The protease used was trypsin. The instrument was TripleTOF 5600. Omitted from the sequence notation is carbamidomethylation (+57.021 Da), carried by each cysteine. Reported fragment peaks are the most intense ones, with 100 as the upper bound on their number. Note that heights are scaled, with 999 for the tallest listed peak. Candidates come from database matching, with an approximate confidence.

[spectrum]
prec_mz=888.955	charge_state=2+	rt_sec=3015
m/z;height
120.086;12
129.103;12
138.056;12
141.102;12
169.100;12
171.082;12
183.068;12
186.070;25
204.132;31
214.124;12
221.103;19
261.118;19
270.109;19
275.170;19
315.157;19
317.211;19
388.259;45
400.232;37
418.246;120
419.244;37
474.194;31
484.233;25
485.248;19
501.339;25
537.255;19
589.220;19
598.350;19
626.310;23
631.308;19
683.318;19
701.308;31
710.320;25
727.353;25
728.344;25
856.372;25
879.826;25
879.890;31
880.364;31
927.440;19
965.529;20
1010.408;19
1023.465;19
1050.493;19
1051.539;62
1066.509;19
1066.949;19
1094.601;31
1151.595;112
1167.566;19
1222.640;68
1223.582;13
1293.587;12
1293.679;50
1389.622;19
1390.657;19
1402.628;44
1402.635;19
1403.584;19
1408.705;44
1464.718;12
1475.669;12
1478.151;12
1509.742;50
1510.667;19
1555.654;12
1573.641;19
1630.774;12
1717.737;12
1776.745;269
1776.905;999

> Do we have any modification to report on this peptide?
No modifications to list.

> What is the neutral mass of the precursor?
In daltons, 1775.895, from (m/z − 1.00728) × 2.

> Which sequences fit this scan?
APVTDAAGEDTFTIIQK
Reliability: very high
Runners-up: none close

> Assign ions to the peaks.
129.103 y_1-H2O
141.102 a_2
169.100 b_2
275.170 y_2
388.259 y_3
484.233 b_5
501.339 y_4
626.310 b_7
965.529 y_8
1151.595 y_10
1222.640 y_11
1293.679 y_12
1390.657 y_13-H2O
1408.705 y_13
1509.742 y_14
1630.774 b_16
1776.905 parent

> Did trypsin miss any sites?
Count: 0.

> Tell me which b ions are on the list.
b2, b5, b7 and b16.

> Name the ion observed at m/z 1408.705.
m/z 1408.705 is assigned as y_13, that is, the last 13 residues (DAAGEDTFTIIQK), charge 1+.

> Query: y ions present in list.
y2, y3, y4, y8, y10, y11, y12, y13 and y14.